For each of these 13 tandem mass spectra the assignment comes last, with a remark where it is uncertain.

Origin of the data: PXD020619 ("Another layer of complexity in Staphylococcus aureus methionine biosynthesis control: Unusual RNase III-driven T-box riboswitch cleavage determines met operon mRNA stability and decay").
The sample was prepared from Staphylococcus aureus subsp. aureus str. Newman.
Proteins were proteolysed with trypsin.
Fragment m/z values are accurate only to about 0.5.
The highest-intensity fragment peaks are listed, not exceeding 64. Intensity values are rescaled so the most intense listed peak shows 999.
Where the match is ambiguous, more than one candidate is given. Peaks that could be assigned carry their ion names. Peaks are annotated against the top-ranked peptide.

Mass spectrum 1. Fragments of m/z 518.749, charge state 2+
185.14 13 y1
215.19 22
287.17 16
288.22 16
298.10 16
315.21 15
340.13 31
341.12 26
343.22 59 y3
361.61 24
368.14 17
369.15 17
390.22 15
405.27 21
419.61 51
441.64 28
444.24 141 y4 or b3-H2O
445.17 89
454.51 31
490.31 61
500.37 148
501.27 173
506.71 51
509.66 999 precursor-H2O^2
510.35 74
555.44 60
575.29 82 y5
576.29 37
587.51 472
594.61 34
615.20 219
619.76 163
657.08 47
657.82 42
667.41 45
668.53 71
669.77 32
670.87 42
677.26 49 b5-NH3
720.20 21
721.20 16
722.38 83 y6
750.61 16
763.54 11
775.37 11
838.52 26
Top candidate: QWFMTSAR[Label:13C(6)15N(4)]
Assignment confidence: 99%
Chemical formula: C40[13C]6H67N9[15N]4O12S; Cleavages seen: 4 of 7; From protein: Activator of Hsp90 ATPase homologue 1/2-like C-terminal domain-containing protein (NWMN_2226, A0A0H3KIF7); Observed mass: 1035.483 Da

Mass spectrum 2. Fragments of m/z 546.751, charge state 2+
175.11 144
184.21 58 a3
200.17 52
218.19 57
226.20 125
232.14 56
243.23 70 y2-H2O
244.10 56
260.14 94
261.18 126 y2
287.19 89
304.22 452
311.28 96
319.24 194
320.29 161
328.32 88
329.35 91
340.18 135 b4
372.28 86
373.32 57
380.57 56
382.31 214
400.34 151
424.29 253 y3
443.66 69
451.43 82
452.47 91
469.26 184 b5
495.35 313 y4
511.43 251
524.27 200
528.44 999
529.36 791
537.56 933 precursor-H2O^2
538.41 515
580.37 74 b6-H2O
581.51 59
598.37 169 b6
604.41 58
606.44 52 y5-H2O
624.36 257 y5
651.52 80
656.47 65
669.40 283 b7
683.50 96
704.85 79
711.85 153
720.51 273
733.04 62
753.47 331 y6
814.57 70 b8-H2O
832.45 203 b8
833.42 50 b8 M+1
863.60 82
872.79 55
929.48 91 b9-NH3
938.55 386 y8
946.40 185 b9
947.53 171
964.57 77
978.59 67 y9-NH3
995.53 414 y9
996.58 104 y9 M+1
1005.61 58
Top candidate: PGGQEEAYNK
Assignment confidence: 99%
Chemical formula: C46H69N13O18; Cleavages seen: 8 of 9; From protein: 6-phosphogluconate dehydrogenase, decarboxylating (gnd, Q931R3); Observed mass: 1091.487 Da

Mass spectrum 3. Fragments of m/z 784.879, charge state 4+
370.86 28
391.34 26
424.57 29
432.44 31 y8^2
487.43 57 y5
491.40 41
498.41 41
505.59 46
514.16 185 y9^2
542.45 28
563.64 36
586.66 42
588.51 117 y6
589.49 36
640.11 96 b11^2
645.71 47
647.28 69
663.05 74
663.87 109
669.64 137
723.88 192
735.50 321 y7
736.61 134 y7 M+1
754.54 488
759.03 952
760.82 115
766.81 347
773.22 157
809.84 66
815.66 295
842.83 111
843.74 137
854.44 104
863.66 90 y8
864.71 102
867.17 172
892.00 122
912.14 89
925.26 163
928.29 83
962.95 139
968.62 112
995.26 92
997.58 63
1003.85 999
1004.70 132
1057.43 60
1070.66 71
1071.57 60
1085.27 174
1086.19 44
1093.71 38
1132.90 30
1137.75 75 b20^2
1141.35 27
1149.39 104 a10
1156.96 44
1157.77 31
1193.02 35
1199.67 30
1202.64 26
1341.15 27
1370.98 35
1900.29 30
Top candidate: [Carbamidomethyl]-GKENAFFDPNTEMGLTETAYQFTAGVLK
Assignment confidence: 25%
Observed mass: 3135.487 Da

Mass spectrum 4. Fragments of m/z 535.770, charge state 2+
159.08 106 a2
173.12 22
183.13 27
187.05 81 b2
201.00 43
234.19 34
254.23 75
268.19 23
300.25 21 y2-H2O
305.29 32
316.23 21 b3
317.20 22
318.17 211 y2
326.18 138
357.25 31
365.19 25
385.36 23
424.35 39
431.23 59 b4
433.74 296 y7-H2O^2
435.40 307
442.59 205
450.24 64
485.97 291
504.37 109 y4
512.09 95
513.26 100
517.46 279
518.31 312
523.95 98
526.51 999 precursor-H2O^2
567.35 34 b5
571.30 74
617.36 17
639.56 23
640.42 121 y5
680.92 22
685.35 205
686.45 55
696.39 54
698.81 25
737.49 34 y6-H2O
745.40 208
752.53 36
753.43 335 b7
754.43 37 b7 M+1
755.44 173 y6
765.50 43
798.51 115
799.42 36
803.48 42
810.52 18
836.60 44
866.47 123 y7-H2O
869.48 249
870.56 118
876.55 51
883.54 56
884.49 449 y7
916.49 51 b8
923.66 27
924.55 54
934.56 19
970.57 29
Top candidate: SVEDK[Label:13C(6)15N(2)]GEYK[Label:13C(6)15N(2)]
Assignment confidence: 99%
Chemical formula: C33[13C]12H71N7[15N]4O18; Cleavages seen: 6 of 8; From protein: Thioredoxin reductase (trxB, P66010); Observed mass: 1069.525 Da

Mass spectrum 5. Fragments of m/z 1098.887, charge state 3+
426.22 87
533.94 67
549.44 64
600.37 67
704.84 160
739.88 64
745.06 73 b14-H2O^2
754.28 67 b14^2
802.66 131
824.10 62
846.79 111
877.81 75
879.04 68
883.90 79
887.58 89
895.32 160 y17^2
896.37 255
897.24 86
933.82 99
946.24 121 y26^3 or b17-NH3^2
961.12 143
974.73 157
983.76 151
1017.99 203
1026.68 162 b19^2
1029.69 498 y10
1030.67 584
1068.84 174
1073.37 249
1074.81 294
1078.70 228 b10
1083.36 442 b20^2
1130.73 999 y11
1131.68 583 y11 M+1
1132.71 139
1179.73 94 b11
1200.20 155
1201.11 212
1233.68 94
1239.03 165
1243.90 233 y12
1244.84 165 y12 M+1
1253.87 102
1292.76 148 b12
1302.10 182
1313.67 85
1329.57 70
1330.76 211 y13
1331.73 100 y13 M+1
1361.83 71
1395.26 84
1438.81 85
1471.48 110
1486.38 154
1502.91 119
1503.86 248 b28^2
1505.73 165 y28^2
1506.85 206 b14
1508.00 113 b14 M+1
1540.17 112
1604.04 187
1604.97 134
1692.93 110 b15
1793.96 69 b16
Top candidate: VGQ[Deamidated]SSDFDKLTLDVWTNGSITPQESVSLAAK
Assignment confidence: 35%
Also possible: VGQSSDFDKLTLDVWTN[Deamidated]GSITPQESVSLAAK, 25%; VGQSSDFDKLTLDVWTNGSITPQ[Deamidated]ESVSLAAK, 5%
The peaks do not settle the modification site.
Observed mass: 3293.639 Da

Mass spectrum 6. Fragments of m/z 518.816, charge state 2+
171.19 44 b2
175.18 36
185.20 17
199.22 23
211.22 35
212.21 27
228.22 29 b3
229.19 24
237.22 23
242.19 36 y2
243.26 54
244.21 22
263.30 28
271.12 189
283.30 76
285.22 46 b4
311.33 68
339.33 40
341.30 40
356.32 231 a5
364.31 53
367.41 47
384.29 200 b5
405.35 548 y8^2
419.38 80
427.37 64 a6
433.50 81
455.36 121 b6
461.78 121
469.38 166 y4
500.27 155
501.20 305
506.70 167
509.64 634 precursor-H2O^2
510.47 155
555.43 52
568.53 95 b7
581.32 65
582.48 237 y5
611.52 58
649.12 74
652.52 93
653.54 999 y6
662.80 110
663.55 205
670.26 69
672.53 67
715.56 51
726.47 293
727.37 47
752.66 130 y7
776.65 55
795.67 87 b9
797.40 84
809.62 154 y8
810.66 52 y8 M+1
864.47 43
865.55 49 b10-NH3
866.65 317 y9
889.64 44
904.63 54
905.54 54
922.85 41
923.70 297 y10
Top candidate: IGGGVAINLSK[Label:13C(6)15N(2)]
Assignment confidence: 98%
Chemical formula: C39[13C]6H81N11[15N]2O14; Cleavages seen: 8 of 10; From protein: Ribonucleoside-diphosphate reductase (nrdE, A0A0H3KF30); Observed mass: 1035.617 Da

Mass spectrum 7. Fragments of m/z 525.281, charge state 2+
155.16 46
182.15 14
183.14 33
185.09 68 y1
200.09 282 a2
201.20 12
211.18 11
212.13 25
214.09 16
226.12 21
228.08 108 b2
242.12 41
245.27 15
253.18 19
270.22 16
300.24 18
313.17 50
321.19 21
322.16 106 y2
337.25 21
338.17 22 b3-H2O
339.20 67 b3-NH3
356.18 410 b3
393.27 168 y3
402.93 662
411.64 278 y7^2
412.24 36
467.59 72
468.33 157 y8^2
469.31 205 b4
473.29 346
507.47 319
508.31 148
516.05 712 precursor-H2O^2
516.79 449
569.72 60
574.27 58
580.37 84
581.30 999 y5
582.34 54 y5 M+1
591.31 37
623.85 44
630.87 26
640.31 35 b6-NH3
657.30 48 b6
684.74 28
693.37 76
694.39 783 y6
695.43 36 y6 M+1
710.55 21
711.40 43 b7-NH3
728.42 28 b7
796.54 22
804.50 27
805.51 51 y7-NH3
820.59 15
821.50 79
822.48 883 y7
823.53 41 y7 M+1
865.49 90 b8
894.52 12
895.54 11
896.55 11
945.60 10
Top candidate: NIQIGMAHR[Label:13C(6)15N(4)]
Assignment confidence: 99%
Chemical formula: C37[13C]6H74N12[15N]4O12S; Cleavages seen: 7 of 8; From protein: 2-oxoglutarate dehydrogenase E1 component (odhA, A6QGW6); Observed mass: 1048.547 Da

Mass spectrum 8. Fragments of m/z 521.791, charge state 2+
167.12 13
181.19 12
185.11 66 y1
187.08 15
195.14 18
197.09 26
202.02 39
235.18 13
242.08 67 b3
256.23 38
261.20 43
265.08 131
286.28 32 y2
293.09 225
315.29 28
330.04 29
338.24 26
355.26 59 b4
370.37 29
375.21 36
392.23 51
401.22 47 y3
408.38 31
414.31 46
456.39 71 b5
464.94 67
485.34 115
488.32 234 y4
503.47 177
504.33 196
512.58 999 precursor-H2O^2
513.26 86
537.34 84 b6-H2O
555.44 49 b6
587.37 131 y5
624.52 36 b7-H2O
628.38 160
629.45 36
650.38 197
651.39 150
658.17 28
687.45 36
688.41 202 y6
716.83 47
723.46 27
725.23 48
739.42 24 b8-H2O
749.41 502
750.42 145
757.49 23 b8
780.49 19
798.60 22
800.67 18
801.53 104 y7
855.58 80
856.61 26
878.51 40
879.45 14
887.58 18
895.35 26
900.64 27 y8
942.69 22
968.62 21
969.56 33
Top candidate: AAVLTVSDTR[Label:13C(6)15N(4)]
Assignment confidence: 99%
Chemical formula: C37[13C]6H77N9[15N]4O16; Cleavages seen: 8 of 9; From protein: Molybdenum cofactor biosynthesis protein B (moaB, P65406); Observed mass: 1041.567 Da

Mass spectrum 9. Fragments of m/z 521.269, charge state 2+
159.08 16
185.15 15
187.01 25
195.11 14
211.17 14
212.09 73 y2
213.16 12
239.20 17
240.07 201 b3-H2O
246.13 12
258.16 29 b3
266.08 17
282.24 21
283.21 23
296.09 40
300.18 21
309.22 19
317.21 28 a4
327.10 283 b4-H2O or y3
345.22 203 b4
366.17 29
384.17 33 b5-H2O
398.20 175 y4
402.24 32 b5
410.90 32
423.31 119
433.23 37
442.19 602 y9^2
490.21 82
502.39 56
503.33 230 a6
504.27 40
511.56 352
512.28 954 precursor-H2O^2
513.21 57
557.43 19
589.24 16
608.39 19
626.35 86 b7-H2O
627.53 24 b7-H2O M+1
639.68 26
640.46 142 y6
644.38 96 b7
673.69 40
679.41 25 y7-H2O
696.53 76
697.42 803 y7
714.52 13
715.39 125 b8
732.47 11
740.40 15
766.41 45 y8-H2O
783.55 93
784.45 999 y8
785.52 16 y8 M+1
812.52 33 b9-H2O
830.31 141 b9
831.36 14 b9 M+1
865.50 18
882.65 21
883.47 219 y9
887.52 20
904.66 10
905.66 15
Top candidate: GTVSGEIADGK[Label:13C(6)15N(2)]
Assignment confidence: 99%
Chemical formula: C36[13C]6H72N10[15N]2O18; Cleavages seen: 7 of 10; From protein: dITP/XTP pyrophosphatase (SAV1152, P64309); Observed mass: 1040.523 Da

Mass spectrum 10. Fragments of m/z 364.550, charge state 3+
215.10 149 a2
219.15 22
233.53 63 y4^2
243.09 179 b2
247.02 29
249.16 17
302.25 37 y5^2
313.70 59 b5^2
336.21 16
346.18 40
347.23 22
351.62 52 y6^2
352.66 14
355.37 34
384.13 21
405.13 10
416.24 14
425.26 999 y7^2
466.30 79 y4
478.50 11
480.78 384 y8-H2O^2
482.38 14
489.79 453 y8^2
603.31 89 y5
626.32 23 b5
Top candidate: IEFVHPLTK[Label:13C(6)15N(2)]
Assignment confidence: 99%
Chemical formula: C46[13C]6H82N10[15N]2O13; Cleavages seen: 5 of 8; From protein: RNA pseudouridylate synthase (NWMN_1742, A0A0H3K905); Observed mass: 1090.628 Da

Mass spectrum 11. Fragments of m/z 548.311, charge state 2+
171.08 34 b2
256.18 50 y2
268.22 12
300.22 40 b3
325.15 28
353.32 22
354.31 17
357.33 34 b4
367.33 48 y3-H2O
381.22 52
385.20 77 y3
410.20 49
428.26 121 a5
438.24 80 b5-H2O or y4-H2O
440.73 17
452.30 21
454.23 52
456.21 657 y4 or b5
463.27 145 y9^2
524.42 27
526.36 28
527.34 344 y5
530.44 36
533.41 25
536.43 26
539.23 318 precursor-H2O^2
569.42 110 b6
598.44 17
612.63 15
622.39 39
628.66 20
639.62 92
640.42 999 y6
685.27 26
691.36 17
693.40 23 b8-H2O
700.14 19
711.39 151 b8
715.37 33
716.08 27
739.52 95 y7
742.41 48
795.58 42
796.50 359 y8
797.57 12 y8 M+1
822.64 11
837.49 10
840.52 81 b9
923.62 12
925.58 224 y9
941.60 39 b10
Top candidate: GLEGVIAAETK[Label:13C(6)15N(2)]
Assignment confidence: 99%
Chemical formula: C41[13C]6H82N10[15N]2O17; Cleavages seen: 8 of 10; From protein: Citrate synthase (citZ, A0A0H3K8Z0); Observed mass: 1094.607 Da

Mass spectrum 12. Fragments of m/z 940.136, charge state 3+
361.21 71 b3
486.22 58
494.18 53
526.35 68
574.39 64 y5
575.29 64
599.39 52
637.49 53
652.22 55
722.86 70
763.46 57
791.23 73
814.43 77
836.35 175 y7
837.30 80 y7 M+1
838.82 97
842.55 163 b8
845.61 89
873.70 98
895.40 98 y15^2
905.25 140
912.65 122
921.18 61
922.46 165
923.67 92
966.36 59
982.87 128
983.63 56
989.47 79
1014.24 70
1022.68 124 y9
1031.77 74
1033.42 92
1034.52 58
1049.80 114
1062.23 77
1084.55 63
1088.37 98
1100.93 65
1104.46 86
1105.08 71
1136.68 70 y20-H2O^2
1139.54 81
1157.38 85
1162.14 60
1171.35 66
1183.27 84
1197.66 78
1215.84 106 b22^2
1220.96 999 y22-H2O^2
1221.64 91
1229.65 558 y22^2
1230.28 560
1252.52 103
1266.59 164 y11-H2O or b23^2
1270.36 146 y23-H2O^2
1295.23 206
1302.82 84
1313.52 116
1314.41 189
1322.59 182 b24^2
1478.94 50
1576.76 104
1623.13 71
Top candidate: [Carbamidomethyl]-GFVPASLISTDFIEDFSVFDGQTIR
Assignment confidence: 40%
Observed mass: 2817.386 Da

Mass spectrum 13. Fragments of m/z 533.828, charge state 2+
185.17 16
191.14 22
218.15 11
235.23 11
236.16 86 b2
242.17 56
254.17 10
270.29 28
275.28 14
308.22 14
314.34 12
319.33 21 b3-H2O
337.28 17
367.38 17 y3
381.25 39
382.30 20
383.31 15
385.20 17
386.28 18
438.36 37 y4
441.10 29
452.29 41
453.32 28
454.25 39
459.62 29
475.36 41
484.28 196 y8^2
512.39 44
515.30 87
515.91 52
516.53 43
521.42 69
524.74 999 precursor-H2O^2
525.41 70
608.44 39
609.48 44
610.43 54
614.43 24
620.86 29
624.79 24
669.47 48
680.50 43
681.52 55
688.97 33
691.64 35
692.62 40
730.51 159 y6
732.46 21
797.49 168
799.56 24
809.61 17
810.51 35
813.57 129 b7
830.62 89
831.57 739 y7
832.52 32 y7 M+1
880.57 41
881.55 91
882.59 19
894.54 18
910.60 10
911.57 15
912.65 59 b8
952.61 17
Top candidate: VK[Label:13C(6)15N(2)]TYEAIVK[Label:13C(6)15N(2)]
Assignment confidence: 99%
Chemical formula: C37[13C]12H83N7[15N]4O14; Cleavages seen: 7 of 8; From protein: DNA-directed RNA polymerase subunit beta (rpoB, A6QEJ4); Observed mass: 1065.641 Da